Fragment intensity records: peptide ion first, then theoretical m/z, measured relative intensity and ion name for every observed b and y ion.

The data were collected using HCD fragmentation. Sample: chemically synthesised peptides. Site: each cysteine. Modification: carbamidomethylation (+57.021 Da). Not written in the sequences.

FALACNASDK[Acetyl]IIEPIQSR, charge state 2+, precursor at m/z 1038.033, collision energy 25
175.119	3	y(1)
262.151	10	y(2)
332.197	9	b(3)
390.210	10	y(3)
403.234	5	b(4)
600.346	100	y(5)
729.389	60	y(6)
748.345	8	b(7)
836.920	3	y(14)^2
842.473	40	y(7)
872.438	14	y(15)^2
928.980	10	y(16)^2
955.557	20	y(8)
964.499	4	y(17)^2
1120.509	9	b(10)
1125.663	14	y(9)
1233.593	19	b(11)
1240.690	8	y(10)
1327.722	31	y(11)
1346.677	13	b(12)
1398.759	13	y(12)
1475.720	21	b(13)
1512.802	14	y(13)
1672.832	11	y(14)

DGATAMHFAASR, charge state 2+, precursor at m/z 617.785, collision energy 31
173.056	26	b(2)
175.119	9	y(1)
244.093	29	b(3)
262.151	7	y(2)
333.188	12	y(3)
344.680	30	y(6)^2
345.140	14	b(4)
404.225	31	y(4)
410.200	15	y(7)^2
416.178	18	b(5)
445.719	21	y(8)^2
496.243	40	y(9)^2
531.761	12	y(10)^2
547.218	3	b(6)
551.294	70	y(5)
560.272	29	y(11)^2
684.277	13	b(7)
688.353	100	y(6)
819.393	69	y(7)
831.345	6	b(8)
890.430	55	y(8)
902.383	4	b(9)
973.420	4	b(10)
991.478	29	y(9)
1062.515	2	y(10)

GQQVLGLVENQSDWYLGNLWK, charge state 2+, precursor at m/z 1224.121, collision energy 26
186.087	11	b(2)
314.146	77	b(3)
333.192	31	y(2)
413.214	75	b(4)
446.276	12	y(3)
526.298	44	b(5)
560.319	16	y(4)
583.320	11	b(6)
617.341	76	y(5)
696.404	40	b(7)
730.425	60	y(6)
795.472	48	b(8)
893.488	43	y(7)
1018.018	13	y(17)^2
1067.552	10	y(18)^2
1079.567	49	y(8)
1281.626	62	y(10)
1409.685	32	y(11)
1523.728	49	y(12)
1652.770	100	y(13)
1751.839	97	y(14)
1864.923	14	y(15)
1921.944	66	y(16)

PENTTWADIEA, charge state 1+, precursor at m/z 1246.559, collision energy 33
227.103	46	b(2)
341.146	100	b(3)
442.193	69	b(4)
543.241	51	b(5)
729.320	29	b(6)
800.357	15	b(7)
915.384	92	b(8)
1028.468	12	b(9)
1157.511	7	b(10)

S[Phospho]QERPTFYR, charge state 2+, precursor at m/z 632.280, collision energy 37
175.119	53	y(1)
338.182	8	y(2)
342.179	8	y(5)^2
420.230	31	y(6)^2
484.751	10	y(7)^2
485.251	13	y(3)
548.780	69	y(8)^2
586.298	8	y(4)
683.351	100	y(5)

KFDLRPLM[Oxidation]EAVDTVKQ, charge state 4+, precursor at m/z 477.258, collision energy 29
147.076	17	y(1)
238.147	4	y(4)^2
275.171	24	y(2)
276.171	4	b(2)
295.661	2	y(5)^2
330.695	1	b(5)^2
339.857	7	b(8)^3
345.195	2	y(6)^2
374.240	11	y(3)
382.871	11	b(9)^3
391.198	7	b(3)
406.550	2	b(10)^3
435.763	12	b(7)^2
475.287	16	y(4)
509.281	30	b(8)^2
573.802	100	b(9)^2
575.295	3	y(10)^2
590.314	47	y(5)
609.321	79	b(10)^2
658.855	11	b(11)^2
660.383	2	b(5)
689.383	14	y(6)
716.369	9	b(12)^2
766.893	1	b(13)^2

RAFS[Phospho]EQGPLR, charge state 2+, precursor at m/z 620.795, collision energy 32
175.119	100	y(1)
228.146	14	b(2)
375.214	8	b(3)
385.256	20	y(3)
442.277	27	y(4)
570.336	41	y(5)
699.378	39	y(6)
856.335	10	b(7)
866.377	11	y(7)

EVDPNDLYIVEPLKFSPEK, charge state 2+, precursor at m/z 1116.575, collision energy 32
147.113	7	y(1)
229.118	6	b(2)
373.208	29	y(3)
460.240	19	y(4)
555.241	29	b(5)
607.309	27	y(5)
670.268	7	b(6)
735.404	12	y(6)
781.945	6	y(13)^2
783.352	22	b(7)
945.006	52	y(16)^2
945.540	100	y(8)
979.001	11	b(17)^2
1002.520	13	y(17)^2
1059.499	7	b(9)
1074.583	46	y(9)
1173.651	57	y(10)
1286.735	62	y(11)
1449.799	58	y(12)
1562.883	13	y(13)